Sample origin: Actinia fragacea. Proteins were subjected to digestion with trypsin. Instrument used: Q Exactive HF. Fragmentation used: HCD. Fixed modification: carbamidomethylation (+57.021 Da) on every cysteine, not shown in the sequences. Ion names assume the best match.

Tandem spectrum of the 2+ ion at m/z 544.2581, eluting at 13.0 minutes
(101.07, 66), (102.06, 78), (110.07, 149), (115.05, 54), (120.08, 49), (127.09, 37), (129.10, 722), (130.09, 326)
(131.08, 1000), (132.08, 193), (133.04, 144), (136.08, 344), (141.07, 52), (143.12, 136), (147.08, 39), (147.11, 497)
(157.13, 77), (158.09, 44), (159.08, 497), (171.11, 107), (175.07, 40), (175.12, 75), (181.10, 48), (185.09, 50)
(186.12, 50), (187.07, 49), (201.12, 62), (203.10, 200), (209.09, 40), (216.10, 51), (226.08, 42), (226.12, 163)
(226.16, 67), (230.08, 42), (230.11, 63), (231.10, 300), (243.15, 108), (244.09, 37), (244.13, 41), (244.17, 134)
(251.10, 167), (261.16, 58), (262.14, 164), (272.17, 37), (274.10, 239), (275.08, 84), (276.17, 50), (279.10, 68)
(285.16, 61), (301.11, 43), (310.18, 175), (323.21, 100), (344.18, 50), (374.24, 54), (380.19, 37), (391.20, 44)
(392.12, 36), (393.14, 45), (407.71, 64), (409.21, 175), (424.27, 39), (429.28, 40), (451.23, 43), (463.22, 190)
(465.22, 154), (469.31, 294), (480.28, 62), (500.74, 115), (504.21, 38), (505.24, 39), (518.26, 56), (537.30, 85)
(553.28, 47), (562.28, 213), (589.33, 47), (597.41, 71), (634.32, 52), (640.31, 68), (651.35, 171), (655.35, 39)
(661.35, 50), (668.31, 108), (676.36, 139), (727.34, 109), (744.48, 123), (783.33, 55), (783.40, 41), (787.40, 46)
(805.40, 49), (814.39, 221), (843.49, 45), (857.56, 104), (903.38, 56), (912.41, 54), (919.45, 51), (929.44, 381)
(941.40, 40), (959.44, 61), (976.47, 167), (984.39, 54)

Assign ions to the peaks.
y1 = 147.11, y2 = 262.14, y3 = 409.21, y4 = 537.30, y5 = 651.35, y6^2+ = 407.71, y7 = 929.44, y7^2+ = 465.22, y8^2+ = 500.74, b2 = 159.08, b3 = 274.10, b8 = 941.40, y1-18 = 129.10, y1-17 = 130.09, y2-18 = 244.13, y3-18 = 391.20, y5-17 = 634.32, y7-17 = 912.41, b2-18 = 141.07, a2 = 131.08, internal-DYN = 393.14, internal-NKFD = 505.24, internal-YNKF = 553.28, imm F = 120.08, imm Y = 136.08

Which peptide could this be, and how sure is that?
- SADYNKFDK, 0.99

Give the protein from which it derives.
Talin-2-like (LOC116304195, A0A6P8IU60, Actinia tenebrosa), residues 1437 to 1445.

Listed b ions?
b2, b3 and b8.

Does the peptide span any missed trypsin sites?
Cleavage was missed after K6, for a total of 1.